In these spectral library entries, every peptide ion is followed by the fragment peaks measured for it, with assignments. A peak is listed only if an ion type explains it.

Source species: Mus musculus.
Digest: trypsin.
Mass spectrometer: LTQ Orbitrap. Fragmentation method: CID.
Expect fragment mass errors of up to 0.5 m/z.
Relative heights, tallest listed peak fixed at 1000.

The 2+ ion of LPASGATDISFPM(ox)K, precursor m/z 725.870
MZ=391.37 | ab=317 | ion=y3 / MZ=479.42 | ab=116 | ion=b6-H2O / MZ=497.44 | ab=124 | ion=b6 / MZ=538.35 | ab=155 | ion=y4 / MZ=669.60 | ab=1000 | ion=y13^2 / MZ=713.52 | ab=401 | ion=b8 / MZ=716.77 | ab=891 | ion=prec-H2O^2 / MZ=826.49 | ab=170 | ion=b9
MZ=853.57 | ab=154 | ion=y7 / MZ=913.65 | ab=179 | ion=b10 / MZ=954.51 | ab=204 | ion=y8 / MZ=1025.50 | ab=116 | ion=y9 / MZ=1060.64 | ab=268 | ion=b11 / MZ=1082.60 | ab=218 | ion=y10 / MZ=1169.62 | ab=165 | ion=y11 / MZ=1240.60 | ab=294 | ion=y12
MZ=1241.62 | ab=142 | ion=y12+i
Conf.: probable

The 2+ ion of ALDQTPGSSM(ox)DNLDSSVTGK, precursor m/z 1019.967
MZ=511.36 | ab=54 | ion=b5-H2O / MZ=512.26 | ab=59 | ion=b5-NH3 / MZ=529.34 | ab=130 | ion=b5 / MZ=530.34 | ab=48 | ion=b5+i / MZ=578.36 | ab=119 | ion=y6 / MZ=693.41 | ab=116 | ion=y7 / MZ=694.41 | ab=61 | ion=y7+i / MZ=756.09 | ab=546 | ion=y15^2
MZ=770.53 | ab=40 | ion=b8 / MZ=806.58 | ab=172 | ion=y8 or y16^2 / MZ=857.47 | ab=39 | ion=b9 / MZ=920.58 | ab=83 | ion=y9 / MZ=921.75 | ab=51 | ion=y9+i / MZ=927.99 | ab=122 | ion=y18^2 / MZ=975.69 | ab=94 | ion=y19-H2O^2 / MZ=1035.65 | ab=39 | ion=y10
MZ=1182.59 | ab=55 | ion=y11 / MZ=1269.64 | ab=100 | ion=y12 / MZ=1270.64 | ab=61 | ion=y12+i / MZ=1356.65 | ab=42 | ion=y13 / MZ=1413.66 | ab=73 | ion=y14 / MZ=1414.75 | ab=49 | ion=y14+i / MZ=1461.73 | ab=62 | ion=b14 / MZ=1492.64 | ab=59 | ion=y15-H2O
MZ=1493.58 | ab=44 | ion=y15-H2O+i / MZ=1510.69 | ab=1000 | ion=y15 / MZ=1511.70 | ab=665 | ion=y15+i / MZ=1611.88 | ab=80 | ion=y16 / MZ=1612.71 | ab=59 | ion=y16+i / MZ=1716.76 | ab=54 | ion=b17-H2O / MZ=1835.87 | ab=40 | ion=b18
Conf.: confident

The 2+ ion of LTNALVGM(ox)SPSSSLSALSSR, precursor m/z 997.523
MZ=349.26 | ab=90 | ion=y3 / MZ=462.30 | ab=54 | ion=y4 / MZ=513.43 | ab=54 | ion=b5 / MZ=533.32 | ab=63 | ion=y5 / MZ=594.36 | ab=88 | ion=b6-H2O / MZ=595.41 | ab=88 | ion=b6-NH3 / MZ=612.44 | ab=123 | ion=b6 / MZ=620.44 | ab=214 | ion=y6
MZ=816.59 | ab=75 | ion=b8 / MZ=820.64 | ab=89 | ion=y8 / MZ=833.56 | ab=54 | ion=y17^2 / MZ=885.62 | ab=109 | ion=b9-H2O / MZ=903.60 | ab=101 | ion=b9 / MZ=907.53 | ab=81 | ion=y9 / MZ=1091.61 | ab=473 | ion=y11 / MZ=1092.63 | ab=121 | ion=y11+i
MZ=1174.62 | ab=75 | ion=b12 / MZ=1178.62 | ab=366 | ion=y12 / MZ=1179.60 | ab=141 | ion=y12+i / MZ=1325.66 | ab=95 | ion=y13 / MZ=1356.78 | ab=79 | ion=b14-H2O / MZ=1364.71 | ab=73 | ion=y14-H2O / MZ=1374.78 | ab=57 | ion=b14 / MZ=1382.66 | ab=1000 | ion=y14
MZ=1383.63 | ab=334 | ion=y14+i / MZ=1481.76 | ab=300 | ion=y15 / MZ=1482.78 | ab=112 | ion=y15+i / MZ=1532.88 | ab=64 | ion=b16 / MZ=1594.92 | ab=60 | ion=y16 / MZ=1627.93 | ab=53 | ion=b17-H2O / MZ=1628.90 | ab=75 | ion=b17-NH3 / MZ=1645.88 | ab=130 | ion=b17
MZ=1732.97 | ab=78 | ion=b18
Conf.: probable

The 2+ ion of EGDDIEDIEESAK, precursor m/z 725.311
MZ=305.32 | ab=59 | ion=y3 / MZ=399.23 | ab=217 | ion=b4-H2O / MZ=400.32 | ab=68 | ion=b4-H2O+i / MZ=434.35 | ab=200 | ion=y4 / MZ=435.37 | ab=46 | ion=y4+i / MZ=502.22 | ab=60 | ion=a5 / MZ=512.19 | ab=367 | ion=b5-H2O / MZ=513.23 | ab=84 | ion=b5-H2O+i
MZ=530.25 | ab=164 | ion=b5 / MZ=531.33 | ab=46 | ion=b5+i / MZ=545.30 | ab=52 | ion=y5-H2O / MZ=563.35 | ab=467 | ion=y5 / MZ=564.34 | ab=140 | ion=y5+i / MZ=641.25 | ab=187 | ion=b6-H2O / MZ=642.38 | ab=60 | ion=b6-H2O+i / MZ=659.34 | ab=79 | ion=b6
MZ=676.29 | ab=166 | ion=y6 / MZ=716.69 | ab=470 | ion=prec-H2O^2 / MZ=756.29 | ab=195 | ion=b7-H2O / MZ=757.39 | ab=87 | ion=b7-H2O+i / MZ=774.34 | ab=32 | ion=b7 / MZ=791.50 | ab=603 | ion=y7 / MZ=792.51 | ab=366 | ion=y7+i / MZ=869.42 | ab=201 | ion=b8-H2O
MZ=870.60 | ab=123 | ion=b8-H2O+i / MZ=887.53 | ab=50 | ion=b8 / MZ=888.52 | ab=34 | ion=b8+i / MZ=920.53 | ab=1000 | ion=y8 / MZ=921.52 | ab=649 | ion=y8+i / MZ=998.46 | ab=102 | ion=b9-H2O / MZ=999.55 | ab=44 | ion=b9-H2O+i / MZ=1033.50 | ab=100 | ion=y9
MZ=1034.64 | ab=83 | ion=y9+i / MZ=1127.47 | ab=51 | ion=b10-H2O / MZ=1128.43 | ab=39 | ion=b10-H2O+i / MZ=1145.61 | ab=47 | ion=b10
Conf.: confident

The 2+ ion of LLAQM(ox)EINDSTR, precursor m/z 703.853
MZ=276.22 | ab=55 | ion=y2 / MZ=363.40 | ab=232 | ion=y3 / MZ=426.41 | ab=74 | ion=b4 / MZ=478.34 | ab=201 | ion=y4 / MZ=546.52 | ab=209 | ion=y9-H2O^2 / MZ=555.37 | ab=191 | ion=b5-H2O or y9^2 / MZ=573.40 | ab=208 | ion=b5 / MZ=575.40 | ab=126 | ion=y5-NH3
MZ=590.80 | ab=1000 | ion=y10^2 / MZ=592.38 | ab=417 | ion=y5 / MZ=647.52 | ab=267 | ion=y11^2 / MZ=685.54 | ab=974 | ion=b6-NH3 / MZ=686.46 | ab=493 | ion=b6-NH3+i / MZ=815.56 | ab=217 | ion=b7 / MZ=834.57 | ab=333 | ion=y7 / MZ=929.72 | ab=69 | ion=b8
MZ=963.60 | ab=59 | ion=y8-H2O / MZ=981.63 | ab=519 | ion=y8 / MZ=982.59 | ab=55 | ion=y8+i / MZ=1044.68 | ab=150 | ion=b9 / MZ=1091.66 | ab=101 | ion=y9-H2O / MZ=1109.53 | ab=117 | ion=y9 / MZ=1180.57 | ab=193 | ion=y10 / MZ=1181.74 | ab=58 | ion=y10+i
Conf.: confident